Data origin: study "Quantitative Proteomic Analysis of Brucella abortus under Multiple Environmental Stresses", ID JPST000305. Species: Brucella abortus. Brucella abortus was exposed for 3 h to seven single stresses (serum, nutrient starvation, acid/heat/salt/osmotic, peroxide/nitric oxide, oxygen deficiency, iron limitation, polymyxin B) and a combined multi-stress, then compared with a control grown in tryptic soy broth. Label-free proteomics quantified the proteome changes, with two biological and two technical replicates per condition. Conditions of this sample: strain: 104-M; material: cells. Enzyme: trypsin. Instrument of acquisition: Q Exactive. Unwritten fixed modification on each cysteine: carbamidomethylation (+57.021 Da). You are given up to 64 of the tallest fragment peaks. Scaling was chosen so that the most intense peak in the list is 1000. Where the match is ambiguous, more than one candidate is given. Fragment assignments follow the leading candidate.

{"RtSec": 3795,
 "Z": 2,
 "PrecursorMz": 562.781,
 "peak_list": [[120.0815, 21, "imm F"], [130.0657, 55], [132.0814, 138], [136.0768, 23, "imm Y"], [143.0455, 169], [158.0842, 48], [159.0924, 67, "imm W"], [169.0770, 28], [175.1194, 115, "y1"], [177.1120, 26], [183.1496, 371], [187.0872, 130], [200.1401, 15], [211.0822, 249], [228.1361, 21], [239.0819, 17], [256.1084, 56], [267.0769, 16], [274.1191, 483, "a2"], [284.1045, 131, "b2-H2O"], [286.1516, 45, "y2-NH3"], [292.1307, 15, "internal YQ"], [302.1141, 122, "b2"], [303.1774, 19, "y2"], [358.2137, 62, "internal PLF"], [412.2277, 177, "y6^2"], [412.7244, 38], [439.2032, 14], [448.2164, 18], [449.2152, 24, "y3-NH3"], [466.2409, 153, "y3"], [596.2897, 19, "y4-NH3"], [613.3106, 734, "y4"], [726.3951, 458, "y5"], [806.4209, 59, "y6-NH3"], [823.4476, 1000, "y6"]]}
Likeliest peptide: DWPLFYQR
Confidence: 0.99
Matched intensity: 73%
Bonds covered: 6 of 7
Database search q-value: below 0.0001
From protein: TPR domain protein (BruAb1_0425, Q57EW3)
Observed mass: 1123.547 Da
Order taken from the database: D1-W2